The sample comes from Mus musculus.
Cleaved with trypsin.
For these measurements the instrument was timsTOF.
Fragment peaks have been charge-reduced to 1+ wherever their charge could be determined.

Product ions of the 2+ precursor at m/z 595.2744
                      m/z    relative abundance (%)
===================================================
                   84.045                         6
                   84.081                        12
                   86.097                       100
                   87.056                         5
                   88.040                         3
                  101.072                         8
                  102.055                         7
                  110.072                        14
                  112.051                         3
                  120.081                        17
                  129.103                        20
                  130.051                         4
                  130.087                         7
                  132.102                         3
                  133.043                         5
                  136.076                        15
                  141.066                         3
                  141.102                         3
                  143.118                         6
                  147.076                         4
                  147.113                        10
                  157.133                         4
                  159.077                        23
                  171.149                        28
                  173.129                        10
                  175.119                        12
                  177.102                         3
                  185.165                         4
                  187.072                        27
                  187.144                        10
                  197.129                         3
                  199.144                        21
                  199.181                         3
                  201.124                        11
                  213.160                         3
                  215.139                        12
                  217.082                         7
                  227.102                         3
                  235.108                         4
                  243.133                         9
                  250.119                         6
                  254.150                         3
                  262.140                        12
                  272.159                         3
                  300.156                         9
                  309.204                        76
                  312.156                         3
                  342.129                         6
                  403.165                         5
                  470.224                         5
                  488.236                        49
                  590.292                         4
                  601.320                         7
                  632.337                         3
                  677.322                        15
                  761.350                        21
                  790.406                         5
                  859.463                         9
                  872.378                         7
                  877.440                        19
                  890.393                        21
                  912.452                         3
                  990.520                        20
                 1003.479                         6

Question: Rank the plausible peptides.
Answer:
#1 DALEC(+57.02)LPEDK - 99%

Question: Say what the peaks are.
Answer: 147.113 is y1; 262.140 is y2; 488.236 is y4; 601.320 is y5; 761.350 is y6; 890.393 is y7; 1003.479 is y8; 187.072 is b2; 300.156 is b3; 129.103 is y1-H2O; 130.087 is y1-NH3; 470.224 is y4-H2O; 872.378 is y7-H2O; 88.040 is a1; 159.077 is a2; 272.159 is a3; 215.139 is int(LE-CO); 227.102 is int(PE); 243.133 is int(LE); 342.129 is int(PED); 403.165 is int(LEC(+57.02)); 84.045 is imm E-H2O; 84.081 is imm K-NH3; 86.097 is imm L/I; 102.055 is imm E; 133.043 is imm C(cam)

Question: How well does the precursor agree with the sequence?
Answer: Theoretical m/z 595.2739; mass error +0.8 ppm.

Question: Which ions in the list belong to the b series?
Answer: b2 and b3.

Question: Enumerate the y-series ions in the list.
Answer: y1, y2, y4, y5, y6, y7 and y8.